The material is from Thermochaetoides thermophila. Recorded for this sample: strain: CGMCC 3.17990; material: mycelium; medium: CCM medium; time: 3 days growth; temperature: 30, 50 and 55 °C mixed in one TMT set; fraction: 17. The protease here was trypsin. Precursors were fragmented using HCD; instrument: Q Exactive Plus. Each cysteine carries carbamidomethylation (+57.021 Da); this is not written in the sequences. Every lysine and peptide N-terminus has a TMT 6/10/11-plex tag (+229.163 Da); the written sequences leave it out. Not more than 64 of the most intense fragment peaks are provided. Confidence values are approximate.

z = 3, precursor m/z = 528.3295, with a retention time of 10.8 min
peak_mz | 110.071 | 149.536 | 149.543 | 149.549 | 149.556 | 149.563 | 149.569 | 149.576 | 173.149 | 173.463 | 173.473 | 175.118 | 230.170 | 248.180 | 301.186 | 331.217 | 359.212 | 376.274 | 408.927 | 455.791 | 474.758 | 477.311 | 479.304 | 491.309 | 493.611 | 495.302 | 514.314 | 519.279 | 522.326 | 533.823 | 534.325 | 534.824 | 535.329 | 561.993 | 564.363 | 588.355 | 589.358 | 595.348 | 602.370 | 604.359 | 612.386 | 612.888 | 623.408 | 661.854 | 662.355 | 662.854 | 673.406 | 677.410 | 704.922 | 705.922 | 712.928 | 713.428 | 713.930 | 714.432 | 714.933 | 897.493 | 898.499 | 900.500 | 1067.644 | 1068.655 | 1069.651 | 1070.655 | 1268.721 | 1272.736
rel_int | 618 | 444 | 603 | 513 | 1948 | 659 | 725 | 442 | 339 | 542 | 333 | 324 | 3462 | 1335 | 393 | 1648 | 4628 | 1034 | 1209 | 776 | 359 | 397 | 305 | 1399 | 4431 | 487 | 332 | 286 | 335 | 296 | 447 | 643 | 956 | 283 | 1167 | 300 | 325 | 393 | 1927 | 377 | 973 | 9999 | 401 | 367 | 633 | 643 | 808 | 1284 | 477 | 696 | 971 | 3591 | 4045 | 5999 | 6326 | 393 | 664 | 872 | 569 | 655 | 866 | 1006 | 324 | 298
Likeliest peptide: EPPKAPEK (0.98)
Modifications: only the fixed ones
Elemental formula: C64[13C]12H126N13[15N]3O19
Matched intensity: 37%
Bond coverage: 5 of 7
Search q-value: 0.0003
Observed mass: 1581.967 Da
Order not shown by the fragments: P3-K4, P6-E7
Annotated peaks: 376.274 = y1 +K; 602.370 = y3 +PE; 673.406 = y4 +A; 564.363 = y6^2 +PK; 612.888 = y7^2 +P; 408.927 = y7^3; 359.212 = b1 +E; 455.791 = b4^2 +PPK; 491.309 = b5^2 +A; 604.359 = b7^2 +PE; 595.348 = b7-H2O^2; 331.217 = a1; 522.326 = precursor-H2O^3; 623.408 = PPKA internal; 230.170 = intact tag